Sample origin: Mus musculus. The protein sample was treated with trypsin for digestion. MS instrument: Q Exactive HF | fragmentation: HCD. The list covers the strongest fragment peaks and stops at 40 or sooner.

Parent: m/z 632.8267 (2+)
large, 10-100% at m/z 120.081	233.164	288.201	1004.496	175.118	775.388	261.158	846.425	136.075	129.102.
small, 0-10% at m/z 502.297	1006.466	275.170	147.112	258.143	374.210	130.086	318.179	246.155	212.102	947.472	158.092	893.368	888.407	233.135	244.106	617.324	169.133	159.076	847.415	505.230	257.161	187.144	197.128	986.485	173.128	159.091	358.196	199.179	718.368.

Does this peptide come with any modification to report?
No, none to report.

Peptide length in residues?
Residues: 12.

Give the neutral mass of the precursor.
1263.639 Da, calculated as (m/z − 1.00728) × 2.

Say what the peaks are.
175.12 = y1 +R; 288.20 = y2 +L; 502.30 = y4 +VD; 617.32 = y5 +D; 718.37 = y6 +T; 775.39 = y7 +G; 846.43 = y8 +A; 947.47 = y9 +T; 1004.50 = y10 +G; 261.16 = b2 +FL; 318.18 = b3 +G; 158.09 = y1-NH3; 986.49 = y10-H2O; 233.16 = a2; 159.08 = int. GT; 120.08 = Imm-F

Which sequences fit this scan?
FLGTAGTDVDLR [0.99]

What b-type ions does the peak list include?
b2 and b3.

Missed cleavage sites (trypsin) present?
No missed sites.

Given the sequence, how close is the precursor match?
The calculated m/z equals 632.8302; accordingly, the error equals -5.6 ppm.